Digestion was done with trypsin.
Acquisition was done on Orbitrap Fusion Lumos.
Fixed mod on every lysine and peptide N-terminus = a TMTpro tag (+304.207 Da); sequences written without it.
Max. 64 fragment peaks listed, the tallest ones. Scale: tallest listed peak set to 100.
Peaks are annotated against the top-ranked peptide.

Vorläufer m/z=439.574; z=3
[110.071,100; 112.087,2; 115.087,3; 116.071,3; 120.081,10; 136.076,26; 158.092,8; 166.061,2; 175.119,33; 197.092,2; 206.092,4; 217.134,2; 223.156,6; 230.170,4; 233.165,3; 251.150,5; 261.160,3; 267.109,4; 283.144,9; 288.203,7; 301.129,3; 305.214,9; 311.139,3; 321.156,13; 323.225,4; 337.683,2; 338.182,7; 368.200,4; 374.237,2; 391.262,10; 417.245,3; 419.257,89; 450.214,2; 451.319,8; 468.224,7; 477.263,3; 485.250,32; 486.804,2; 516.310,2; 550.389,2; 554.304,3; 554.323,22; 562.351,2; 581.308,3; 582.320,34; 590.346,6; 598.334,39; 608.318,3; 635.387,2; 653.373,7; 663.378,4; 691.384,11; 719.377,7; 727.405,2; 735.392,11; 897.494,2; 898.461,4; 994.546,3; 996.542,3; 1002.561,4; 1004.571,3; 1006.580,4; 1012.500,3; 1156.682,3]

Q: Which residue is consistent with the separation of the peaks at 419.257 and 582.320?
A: The residue mass of tyrosine (Y) is 163.063, which matches the gap of 163.063.

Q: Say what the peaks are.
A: y1 175.12, y2 338.18, y3 485.25, y4 598.33, y5 735.39, y5++ 368.20, y6 898.46, b1 419.26, b2 582.32, b3 719.38, y1-NH3 158.09, y2-NH3 321.16, y3-NH3 468.22, y4-NH3 581.31, a1 391.26, a2 554.32, a3 691.38, int(HI-CO) 223.16, int(IF-CO) 233.17, int(HI) 251.15, int(IF) 261.16, int(FY-CO) 283.14, int(YH) 301.13, int(FY) 311.14, Imm-H 110.07, Imm-R-NH3 112.09, Imm-F 120.08, Imm-Y 136.08, intact tag 305.21

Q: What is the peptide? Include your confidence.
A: NYHIFYR (confidence 99%)

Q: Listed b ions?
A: b1, b2 and b3.

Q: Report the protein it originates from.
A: Unconventional myosin-VI (Myo6, Q64331), residues 244 to 250.

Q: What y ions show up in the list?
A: y1, y2, y3, y4, y5 and y6.